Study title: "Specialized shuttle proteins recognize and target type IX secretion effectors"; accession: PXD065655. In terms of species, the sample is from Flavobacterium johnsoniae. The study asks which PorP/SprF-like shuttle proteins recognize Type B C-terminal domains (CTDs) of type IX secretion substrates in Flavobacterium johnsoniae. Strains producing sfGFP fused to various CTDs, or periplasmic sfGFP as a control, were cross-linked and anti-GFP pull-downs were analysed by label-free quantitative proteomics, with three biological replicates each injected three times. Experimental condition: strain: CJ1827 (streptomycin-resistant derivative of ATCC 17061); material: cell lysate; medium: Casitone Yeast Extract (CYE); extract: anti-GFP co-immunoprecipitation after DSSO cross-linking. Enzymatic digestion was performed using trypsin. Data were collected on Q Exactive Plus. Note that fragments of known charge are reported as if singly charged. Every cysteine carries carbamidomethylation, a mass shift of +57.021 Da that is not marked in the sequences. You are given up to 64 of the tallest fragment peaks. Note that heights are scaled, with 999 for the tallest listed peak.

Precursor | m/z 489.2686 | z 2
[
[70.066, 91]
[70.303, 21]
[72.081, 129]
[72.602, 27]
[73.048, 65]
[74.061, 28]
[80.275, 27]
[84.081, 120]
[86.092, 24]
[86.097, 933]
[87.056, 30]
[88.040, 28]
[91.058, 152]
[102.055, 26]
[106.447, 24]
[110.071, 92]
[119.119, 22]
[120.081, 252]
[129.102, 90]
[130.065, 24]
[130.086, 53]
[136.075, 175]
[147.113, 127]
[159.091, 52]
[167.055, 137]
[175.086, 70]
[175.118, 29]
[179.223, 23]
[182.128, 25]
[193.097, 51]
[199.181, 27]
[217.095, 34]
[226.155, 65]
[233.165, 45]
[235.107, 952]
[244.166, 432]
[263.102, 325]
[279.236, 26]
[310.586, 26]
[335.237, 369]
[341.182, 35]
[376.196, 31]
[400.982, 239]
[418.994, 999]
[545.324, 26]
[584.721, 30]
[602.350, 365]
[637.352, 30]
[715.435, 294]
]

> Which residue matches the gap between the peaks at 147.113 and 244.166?
Difference 97.053, in line with proline (P) (residue mass 97.053).

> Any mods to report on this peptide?
No, none.

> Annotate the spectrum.
147.113 -> y1, 244.166 -> y2, 545.324 -> y5, 602.350 -> y6, 715.435 -> y7, 263.102 -> b2, 129.102 -> y1-H2O, 130.086 -> y1-NH3, 226.155 -> y2-H2O, 88.040 -> a1, 235.107 -> a2, 70.066 -> immonium P, 74.061 -> immonium T, 84.081 -> immonium K-NH3, 86.097 -> immonium L/I, 120.081 -> immonium F

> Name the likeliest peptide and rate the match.
DFLGTSLPK (0.99)

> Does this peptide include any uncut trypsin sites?
No, none.